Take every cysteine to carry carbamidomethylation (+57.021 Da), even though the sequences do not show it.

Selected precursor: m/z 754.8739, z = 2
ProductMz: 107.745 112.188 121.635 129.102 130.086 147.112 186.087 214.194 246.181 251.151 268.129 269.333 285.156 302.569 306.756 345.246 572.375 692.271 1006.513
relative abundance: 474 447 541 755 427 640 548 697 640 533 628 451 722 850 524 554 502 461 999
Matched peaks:
147.112 → y1
246.181 → y2
345.246 → y3
572.375 → y6
1006.513 → y10
186.087 → b2
285.156 → b3
129.102 → y1-18
130.086 → y1-17
268.129 → b3-17
Plausible peptides:
- QGVAM(ox)GFDDGAVVVK [99%]
Modified residues: oxidation on M5; Precursor mass error: -0.6 ppm; Cleavages seen: 7 of 14; Observed mass: 1507.733 Da

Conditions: Sample origin: Aspergillus brasiliensis CBS 101740. Conditions of this sample: strain: CBS 101740; material: conidia; treatment: untreated control; dose: 0 J/cm2. Digestion: trypsin. The mass spectrometer was Q Exactive HF.